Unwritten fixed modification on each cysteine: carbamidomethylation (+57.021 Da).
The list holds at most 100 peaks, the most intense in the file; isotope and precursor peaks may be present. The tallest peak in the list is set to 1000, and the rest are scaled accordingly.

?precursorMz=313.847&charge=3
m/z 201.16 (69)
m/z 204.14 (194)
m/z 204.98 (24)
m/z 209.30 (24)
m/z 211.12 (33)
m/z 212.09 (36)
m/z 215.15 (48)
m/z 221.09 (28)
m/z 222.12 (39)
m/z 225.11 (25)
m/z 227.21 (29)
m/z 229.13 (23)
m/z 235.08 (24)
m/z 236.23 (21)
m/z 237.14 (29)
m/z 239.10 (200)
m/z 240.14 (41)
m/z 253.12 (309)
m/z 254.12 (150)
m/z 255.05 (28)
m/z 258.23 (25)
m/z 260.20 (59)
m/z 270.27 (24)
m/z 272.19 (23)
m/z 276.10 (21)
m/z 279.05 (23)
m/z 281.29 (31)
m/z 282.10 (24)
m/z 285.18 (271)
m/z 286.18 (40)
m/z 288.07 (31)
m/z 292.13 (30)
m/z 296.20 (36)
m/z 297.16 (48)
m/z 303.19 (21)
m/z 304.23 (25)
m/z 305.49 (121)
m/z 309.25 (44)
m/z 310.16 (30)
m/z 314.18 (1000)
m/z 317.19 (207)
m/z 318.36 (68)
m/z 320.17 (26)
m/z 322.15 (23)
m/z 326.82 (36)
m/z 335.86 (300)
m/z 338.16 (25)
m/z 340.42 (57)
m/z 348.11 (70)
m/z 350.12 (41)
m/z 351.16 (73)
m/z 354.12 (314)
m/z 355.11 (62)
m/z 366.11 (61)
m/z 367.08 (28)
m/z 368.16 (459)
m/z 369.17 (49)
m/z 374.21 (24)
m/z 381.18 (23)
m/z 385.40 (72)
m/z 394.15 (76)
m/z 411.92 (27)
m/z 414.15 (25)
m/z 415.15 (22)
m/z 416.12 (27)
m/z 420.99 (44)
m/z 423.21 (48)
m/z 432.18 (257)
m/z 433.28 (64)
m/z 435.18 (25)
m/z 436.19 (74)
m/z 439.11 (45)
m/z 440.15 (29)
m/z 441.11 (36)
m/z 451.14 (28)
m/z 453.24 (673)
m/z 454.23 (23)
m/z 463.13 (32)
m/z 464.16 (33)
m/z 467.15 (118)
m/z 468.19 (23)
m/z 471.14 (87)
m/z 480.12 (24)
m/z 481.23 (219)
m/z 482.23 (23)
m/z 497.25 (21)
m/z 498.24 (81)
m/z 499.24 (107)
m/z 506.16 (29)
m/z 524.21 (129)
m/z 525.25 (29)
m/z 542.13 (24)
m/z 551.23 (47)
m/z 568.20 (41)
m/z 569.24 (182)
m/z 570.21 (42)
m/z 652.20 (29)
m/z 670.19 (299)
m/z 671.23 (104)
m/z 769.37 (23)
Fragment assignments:
  204.14 y2
  317.19 y3
  432.18 y4
  569.24 y5
  285.18 y5++
  670.19 y6
  335.86 y6++
  769.37 y7
  385.40 y7++
  433.28 y4 isotope
  570.21 y5 isotope
  671.23 y6 isotope
Match: VAVTHDLGK (secure)
Modified residues: none | Matched intensity: 23% | Bond coverage: 6 of 8 | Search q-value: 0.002 | Taxon: Bacillus subtilis

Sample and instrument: Taxon: Bacillus subtilis subsp. subtilis NCIB 3610 = ATCC 6051 = DSM 10. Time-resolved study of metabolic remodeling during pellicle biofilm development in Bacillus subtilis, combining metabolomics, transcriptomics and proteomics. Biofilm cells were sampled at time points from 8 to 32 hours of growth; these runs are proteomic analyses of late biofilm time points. Sample conditions: strain: NCIB 3610; material: pellicle biofilm cells; time: 28 h. Digestion: trypsin. Peptides were fragmented with HCD. Fragment tolerance: 0.5 m/z.